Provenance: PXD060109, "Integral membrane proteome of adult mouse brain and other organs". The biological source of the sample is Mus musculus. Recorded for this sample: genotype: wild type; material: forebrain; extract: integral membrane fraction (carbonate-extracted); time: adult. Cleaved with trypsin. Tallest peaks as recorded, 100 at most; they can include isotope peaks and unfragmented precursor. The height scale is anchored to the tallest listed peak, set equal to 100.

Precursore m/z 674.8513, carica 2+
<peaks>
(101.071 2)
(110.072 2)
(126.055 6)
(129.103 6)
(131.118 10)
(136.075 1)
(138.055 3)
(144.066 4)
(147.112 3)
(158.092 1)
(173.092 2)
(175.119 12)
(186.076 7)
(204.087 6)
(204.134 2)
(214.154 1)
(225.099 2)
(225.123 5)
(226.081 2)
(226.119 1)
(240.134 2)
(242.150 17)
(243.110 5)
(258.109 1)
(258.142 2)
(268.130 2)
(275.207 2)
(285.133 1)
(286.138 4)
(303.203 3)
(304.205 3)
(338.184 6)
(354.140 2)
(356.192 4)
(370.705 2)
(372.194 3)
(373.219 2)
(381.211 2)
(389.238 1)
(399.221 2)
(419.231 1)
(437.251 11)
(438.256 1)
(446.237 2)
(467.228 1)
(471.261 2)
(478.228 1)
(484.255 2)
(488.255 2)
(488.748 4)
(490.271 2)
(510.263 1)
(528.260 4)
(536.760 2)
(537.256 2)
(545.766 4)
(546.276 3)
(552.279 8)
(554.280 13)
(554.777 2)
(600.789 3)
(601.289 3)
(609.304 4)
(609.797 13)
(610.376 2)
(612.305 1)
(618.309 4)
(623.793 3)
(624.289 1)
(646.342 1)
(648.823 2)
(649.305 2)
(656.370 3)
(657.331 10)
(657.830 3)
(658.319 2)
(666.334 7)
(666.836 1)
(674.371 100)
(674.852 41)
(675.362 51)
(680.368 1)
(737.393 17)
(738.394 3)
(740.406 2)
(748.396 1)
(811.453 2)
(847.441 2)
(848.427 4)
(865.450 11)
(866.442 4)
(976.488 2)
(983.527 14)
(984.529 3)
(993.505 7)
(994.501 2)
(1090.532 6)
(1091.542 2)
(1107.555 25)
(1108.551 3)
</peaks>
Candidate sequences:
* LQNQQGKDVYR 0.99
PTMs: none; Chemical formula: C57H93N19O19; Calculated mass: 1347.6895 Da; Mass error: -1.1 ppm; Bonds covered: 10 of 10; Source protein: Mitochondrial glutamate carrier 2 (Slc25a18, Q9DB41); Species: Mus musculus; Precursor neutral mass: 1347.688 Da; Order not shown by the fragments: none
Labelled peaks:
ion	m/z
Imm-Q	101.071
Imm-Y	136.075
y1-NH3	158.092
y1	175.119
a2	214.154
b2-NH3	225.123
b2	242.150
internal QN	243.110
y2	338.184
b3	356.192
b7++	399.221
y3	437.251
y3 M+1	438.256
b4-NH3	467.228
b4	484.255
y8-H2O++	488.255
y8-NH3++	488.748
y9-NH3++	545.766
y4	552.279
y9++	554.280
y9++ M+1	554.777
y10-H2O++	609.304
y10-NH3++	609.797
b5	612.305
y10++	618.309
precursor-NH3++	666.334
precursor-NH3++ M+1	666.836
precursor++	674.852
y5	680.368
y6	737.393
y6 M+1	738.394
y7-H2O	847.441
y7-NH3	848.427
y7	865.450
y8-NH3	976.488
y8	993.505
y8 M+1	994.501
y9-NH3	1090.532
y9-NH3 M+1	1091.542
y9	1107.555
y9 M+1	1108.551